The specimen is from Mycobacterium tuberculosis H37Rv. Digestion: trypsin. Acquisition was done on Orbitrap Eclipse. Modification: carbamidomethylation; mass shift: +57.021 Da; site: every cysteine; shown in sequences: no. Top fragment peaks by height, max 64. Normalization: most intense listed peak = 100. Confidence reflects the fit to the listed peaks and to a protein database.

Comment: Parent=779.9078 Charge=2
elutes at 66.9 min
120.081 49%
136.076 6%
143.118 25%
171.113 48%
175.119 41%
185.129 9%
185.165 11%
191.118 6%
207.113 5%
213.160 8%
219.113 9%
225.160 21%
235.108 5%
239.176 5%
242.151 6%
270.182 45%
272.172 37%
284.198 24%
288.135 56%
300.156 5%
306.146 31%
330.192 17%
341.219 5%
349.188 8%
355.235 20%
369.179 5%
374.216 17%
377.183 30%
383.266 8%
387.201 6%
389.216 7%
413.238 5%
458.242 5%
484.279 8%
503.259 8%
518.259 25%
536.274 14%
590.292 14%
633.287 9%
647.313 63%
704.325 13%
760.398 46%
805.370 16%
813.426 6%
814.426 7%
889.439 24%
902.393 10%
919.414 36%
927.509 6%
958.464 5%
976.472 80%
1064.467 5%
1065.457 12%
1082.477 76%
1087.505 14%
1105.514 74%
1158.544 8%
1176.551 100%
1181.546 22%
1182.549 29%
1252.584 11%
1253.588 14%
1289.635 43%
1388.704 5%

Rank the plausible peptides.
- VAVLAESELGSEAQR: 99%

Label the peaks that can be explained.
* 175.119 = y1
* 374.216 = y3
* 503.259 = y4
* 590.292 = y5
* 647.313 = y6
* 760.398 = y7
* 889.439 = y8
* 976.472 = y9
* 1105.514 = y10
* 1176.551 = y11
* 1289.635 = y12
* 1388.704 = y13
* 171.113 = b2
* 270.182 = b3
* 383.266 = b4
* 958.464 = y9-18
* 1087.505 = y10-18
* 1158.544 = y11-18
* 143.118 = a2
* 185.129 = int. LA
* 185.165 = int. VL-28
* 213.160 = int. VL
* 284.198 = int. AVL
* 300.156 = int. ELG
* 355.235 = int. AVLA
* 413.238 = int. VLAE
Looks chimeric with: ASFAVYNTADEVDR [z=2] - b3 306.146, b4 377.183, y3 389.216, y4 518.259, y5 633.287, y6 704.325, y7 805.370, y8 919.414, y9 1082.477, y10 1181.546, y11 1252.584